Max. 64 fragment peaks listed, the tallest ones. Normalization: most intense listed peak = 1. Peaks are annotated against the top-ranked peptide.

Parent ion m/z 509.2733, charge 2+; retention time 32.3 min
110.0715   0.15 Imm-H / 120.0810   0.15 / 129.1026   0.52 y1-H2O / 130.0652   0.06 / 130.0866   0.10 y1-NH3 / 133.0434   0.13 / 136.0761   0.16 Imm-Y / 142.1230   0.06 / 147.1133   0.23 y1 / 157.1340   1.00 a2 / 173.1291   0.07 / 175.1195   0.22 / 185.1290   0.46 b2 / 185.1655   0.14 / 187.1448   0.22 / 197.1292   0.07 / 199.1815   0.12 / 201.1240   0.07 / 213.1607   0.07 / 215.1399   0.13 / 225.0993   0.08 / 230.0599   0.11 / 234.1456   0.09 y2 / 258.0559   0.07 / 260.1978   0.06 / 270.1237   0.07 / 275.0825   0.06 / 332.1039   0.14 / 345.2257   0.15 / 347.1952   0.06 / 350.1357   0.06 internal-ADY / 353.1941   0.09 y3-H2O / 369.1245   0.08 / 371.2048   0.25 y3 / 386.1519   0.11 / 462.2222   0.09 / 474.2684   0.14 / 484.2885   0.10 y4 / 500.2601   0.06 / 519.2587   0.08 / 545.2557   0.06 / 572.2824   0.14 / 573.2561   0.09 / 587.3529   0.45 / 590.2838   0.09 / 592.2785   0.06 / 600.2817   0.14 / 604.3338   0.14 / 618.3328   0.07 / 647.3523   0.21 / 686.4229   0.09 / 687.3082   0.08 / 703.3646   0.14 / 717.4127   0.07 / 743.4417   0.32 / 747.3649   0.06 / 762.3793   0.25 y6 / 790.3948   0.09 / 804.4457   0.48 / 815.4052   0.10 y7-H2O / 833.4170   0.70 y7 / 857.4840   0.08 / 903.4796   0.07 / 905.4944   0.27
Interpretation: ALADYIHSK (confidence 99%)
Chemical formula: C46H72N12O14
Mass error: +2.9 ppm
Share of listed intensity explained: 41%
Measured neutral mass: 1016.532 Da
Residues whose order the peaks leave open: A1-L2, D4-Y5

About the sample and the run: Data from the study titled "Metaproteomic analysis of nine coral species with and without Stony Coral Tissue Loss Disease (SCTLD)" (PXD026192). Experimental condition: organism: Pseudodiploria clivosa; material: coral nubbin (tissue with skeleton). The proteins were cleaved with trypsin. Which instrument? Orbitrap Fusion Lumos.